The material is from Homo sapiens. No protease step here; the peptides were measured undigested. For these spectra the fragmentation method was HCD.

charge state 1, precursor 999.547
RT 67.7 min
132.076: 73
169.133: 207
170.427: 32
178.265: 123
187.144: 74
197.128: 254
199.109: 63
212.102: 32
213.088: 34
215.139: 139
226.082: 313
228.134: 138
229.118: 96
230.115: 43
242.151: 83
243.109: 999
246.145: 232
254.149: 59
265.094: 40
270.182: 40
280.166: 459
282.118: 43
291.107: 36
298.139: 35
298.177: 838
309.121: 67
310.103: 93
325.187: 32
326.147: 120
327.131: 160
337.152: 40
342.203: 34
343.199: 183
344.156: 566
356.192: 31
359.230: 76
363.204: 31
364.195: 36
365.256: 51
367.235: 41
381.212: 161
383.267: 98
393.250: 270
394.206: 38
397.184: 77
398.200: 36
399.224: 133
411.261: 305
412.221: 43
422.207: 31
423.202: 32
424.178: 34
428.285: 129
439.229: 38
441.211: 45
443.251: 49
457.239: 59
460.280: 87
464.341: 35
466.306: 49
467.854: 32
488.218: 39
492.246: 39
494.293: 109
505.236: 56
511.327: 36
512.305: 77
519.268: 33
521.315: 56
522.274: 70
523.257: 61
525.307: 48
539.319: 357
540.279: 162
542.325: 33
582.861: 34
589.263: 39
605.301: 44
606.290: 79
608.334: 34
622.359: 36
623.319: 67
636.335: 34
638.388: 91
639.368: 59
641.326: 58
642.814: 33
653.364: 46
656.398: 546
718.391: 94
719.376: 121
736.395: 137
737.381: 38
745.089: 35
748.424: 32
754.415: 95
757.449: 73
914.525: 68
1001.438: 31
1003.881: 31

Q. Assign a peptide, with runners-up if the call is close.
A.
  NQTPVTLQV [99%]

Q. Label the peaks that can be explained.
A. y2 246.145, y3 359.230, y4 460.280, y6 656.398, y7 757.449, b2 243.109, b3 344.156, b4 441.211, b5 540.279, b6 641.326, b7 754.415, y2-H2O 228.134, y4-NH3 443.251, y5-NH3 542.325, y6-H2O 638.388, y6-NH3 639.368, b4-H2O 423.202, b4-NH3 424.178, b5-H2O 522.274, b5-NH3 523.257, b6-H2O 623.319, b7-H2O 736.395, b7-NH3 737.381, int TPV-H2O 280.166, int TPV 298.177, int TLQ-H2O 325.187, int TLQ 343.199, int TPVT 399.224, int PVTL 411.261, int PVTLQ 539.319

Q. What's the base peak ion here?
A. For m/z 243.109, the assignment is b2: the first 2 residues (NQ), charge 1+.

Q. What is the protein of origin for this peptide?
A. Splicing factor U2AF 65 kDa subunit (U2AF2, P26368), residues 352 to 360.

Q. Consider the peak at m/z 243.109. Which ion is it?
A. The peak at m/z 243.109 comes from b2, that is, the first 2 residues (NQ), charge 1+.

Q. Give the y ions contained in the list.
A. y2, y3, y4, y6 and y7.